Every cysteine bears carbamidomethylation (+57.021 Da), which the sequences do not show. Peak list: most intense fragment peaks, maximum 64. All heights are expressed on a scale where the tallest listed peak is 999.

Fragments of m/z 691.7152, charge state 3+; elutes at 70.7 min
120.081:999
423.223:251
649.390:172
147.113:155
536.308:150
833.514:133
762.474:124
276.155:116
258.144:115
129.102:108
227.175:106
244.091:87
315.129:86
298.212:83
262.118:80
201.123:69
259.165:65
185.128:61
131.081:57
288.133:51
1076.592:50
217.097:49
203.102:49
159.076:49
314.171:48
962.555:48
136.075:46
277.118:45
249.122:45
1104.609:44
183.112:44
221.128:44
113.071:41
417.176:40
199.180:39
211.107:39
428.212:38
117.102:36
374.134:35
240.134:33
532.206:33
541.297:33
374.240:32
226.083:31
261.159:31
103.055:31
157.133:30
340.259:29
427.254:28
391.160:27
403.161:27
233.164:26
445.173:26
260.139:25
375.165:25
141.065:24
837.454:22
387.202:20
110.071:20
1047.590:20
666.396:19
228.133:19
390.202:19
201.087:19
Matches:
* EVGDSIAAILGPLGNPTHIAK (fairly confident, 90%)
Modified residues: none | Formula: C92H153N25O29 | Precursor error: -1.4 ppm | Share of listed intensity explained: 13% | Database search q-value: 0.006 | Stretches of unproven order: E1-L10, P12-L13, G14-N15, P16-A20
Fragment ions:
ion	m/z
y1	147.113
a3	258.144
y1-H2O	129.102
a2	201.123
y11	1104.609
b2-H2O	211.107
y8	837.454
imm H	110.071
y10	1047.590
y6	666.396
Probably co-isolated: GTFNEAILLFEK [z=2] - b2 159.076, y2 276.155, y3 423.223, y4 536.308, y5 649.390, y6 762.474, y7 833.514, y8 962.555, y9 1076.592

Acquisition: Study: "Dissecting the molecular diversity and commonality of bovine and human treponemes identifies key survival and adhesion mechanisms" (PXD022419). Protein cleavage by trypsin. Note that the instrument was Q Exactive.